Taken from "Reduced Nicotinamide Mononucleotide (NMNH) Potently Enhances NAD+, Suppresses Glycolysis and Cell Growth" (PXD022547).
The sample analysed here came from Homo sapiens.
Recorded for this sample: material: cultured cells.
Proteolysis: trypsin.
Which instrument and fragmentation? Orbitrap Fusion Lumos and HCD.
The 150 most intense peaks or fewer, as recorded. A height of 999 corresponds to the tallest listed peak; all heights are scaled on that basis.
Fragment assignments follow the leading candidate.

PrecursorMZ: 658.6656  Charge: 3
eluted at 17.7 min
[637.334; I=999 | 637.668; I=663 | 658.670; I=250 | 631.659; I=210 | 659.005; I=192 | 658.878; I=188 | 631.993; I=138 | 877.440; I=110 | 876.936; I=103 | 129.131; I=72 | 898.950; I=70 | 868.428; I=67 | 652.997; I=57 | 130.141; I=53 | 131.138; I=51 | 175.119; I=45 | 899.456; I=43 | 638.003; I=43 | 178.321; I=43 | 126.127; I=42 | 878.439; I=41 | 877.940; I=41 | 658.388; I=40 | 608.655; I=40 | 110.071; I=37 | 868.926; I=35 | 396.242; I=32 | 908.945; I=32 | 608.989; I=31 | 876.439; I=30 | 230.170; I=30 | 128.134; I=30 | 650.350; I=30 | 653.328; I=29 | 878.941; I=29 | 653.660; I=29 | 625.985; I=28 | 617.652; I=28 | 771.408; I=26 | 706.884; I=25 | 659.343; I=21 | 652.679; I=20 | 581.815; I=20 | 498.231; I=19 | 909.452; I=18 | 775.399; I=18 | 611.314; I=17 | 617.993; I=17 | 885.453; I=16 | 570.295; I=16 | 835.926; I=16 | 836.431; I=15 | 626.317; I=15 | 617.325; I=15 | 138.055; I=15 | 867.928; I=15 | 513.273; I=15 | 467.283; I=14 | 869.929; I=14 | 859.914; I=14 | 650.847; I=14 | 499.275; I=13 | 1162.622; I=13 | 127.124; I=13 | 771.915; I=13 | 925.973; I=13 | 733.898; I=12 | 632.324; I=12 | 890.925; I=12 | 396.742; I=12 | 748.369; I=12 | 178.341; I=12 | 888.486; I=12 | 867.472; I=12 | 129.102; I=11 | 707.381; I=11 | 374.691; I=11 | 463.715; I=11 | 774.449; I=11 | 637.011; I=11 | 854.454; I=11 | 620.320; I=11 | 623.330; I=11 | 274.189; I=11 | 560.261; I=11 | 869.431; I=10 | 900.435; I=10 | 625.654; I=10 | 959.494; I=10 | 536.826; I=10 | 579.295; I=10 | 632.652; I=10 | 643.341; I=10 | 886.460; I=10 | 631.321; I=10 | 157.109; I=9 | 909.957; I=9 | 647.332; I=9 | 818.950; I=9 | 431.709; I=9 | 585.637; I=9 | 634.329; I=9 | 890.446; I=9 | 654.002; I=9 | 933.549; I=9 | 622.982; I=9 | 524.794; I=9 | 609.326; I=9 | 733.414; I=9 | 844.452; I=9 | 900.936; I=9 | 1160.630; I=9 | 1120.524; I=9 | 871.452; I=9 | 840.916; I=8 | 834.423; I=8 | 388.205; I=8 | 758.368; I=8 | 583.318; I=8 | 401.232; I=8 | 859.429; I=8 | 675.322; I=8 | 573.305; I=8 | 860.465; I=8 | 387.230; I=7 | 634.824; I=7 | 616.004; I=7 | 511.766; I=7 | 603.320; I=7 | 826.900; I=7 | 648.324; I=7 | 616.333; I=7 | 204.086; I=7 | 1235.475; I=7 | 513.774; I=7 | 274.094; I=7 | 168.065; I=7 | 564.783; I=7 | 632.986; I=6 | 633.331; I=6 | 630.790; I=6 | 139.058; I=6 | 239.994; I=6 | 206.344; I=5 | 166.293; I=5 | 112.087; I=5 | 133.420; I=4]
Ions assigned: {"175.12": "y(1)", "396.24": "y(4)^2", "524.79": "y(6)^2", "1162.62": "y(7)", "581.82": "y(7)^2", "650.35": "y(8)^2", "706.88": "y(9)^2", "771.41": "y(10)^2", "835.93": "y(11)^2", "675.32": "b(5)", "463.72": "b(7)^2", "900.44": "b(12)^2", "157.11": "y(1)-H2O", "774.45": "y(4)-NH3", "573.31": "y(7)-NH3^2", "498.23": "b(4)-CH4SO", "611.31": "b(5)-CH4SO", "637.33": "precursor-CH4SO^3", "653.00": "precursor-NH3^3", "658.67": "precursor^3", "110.07": "Imm-H", "112.09": "Imm-R-NH3", "230.17": "cleaved tag", "126.13": "tag reporter", "127.12": "tag reporter", "128.13": "tag reporter", "129.13": "tag reporter", "130.14": "tag reporter", "131.14": "tag reporter", "396.74": "y(4)^2 M+1", "637.67": "precursor-CH4SO^3 M+1", "638.00": "precursor-CH4SO^3 M+2", "650.85": "y(8)^2 M+1", "653.33": "precursor-NH3^3 M+1", "653.66": "precursor-NH3^3 M+2", "659.01": "precursor^3 M+1", "659.34": "precursor^3 M+2", "707.38": "y(9)^2 M+1", "771.92": "y(10)^2 M+1", "836.43": "y(11)^2 M+1", "900.94": "b(12)^2 M+1"}
Top hit: RM(+15.99)EELHNQEMQK(+229.16)R - 90%
Molecular formula: C77[13C]4H137N26[15N]O26S2
Precursor error: -1.2 ppm
Intensity explained: 58%
Protein: Splicing factor, proline- and glutamine-rich (SFPQ, P23246)
Protein positions: 548-560
Protein's organism: Homo sapiens